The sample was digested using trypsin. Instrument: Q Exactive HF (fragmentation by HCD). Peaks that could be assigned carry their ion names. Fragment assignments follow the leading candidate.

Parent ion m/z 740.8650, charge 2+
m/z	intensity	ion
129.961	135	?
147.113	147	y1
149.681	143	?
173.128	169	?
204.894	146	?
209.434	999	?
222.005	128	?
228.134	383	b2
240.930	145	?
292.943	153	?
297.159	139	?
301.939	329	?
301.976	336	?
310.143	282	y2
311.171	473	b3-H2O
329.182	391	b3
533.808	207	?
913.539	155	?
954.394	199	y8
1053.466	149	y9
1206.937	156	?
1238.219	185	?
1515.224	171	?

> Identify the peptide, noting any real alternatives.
{"INTVVSEAEVEM[+31.9898]K": 0.90}

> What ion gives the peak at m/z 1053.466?
At m/z 1053.466 the ion is y9, which denotes the last 9 residues (VSEAEVEMK), charge 1+.

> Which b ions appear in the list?
b2 and b3.

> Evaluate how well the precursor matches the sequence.
The calculated m/z comes out at 740.8636, for an error of +1.9 ppm.

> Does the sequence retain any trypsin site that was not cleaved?
It has none.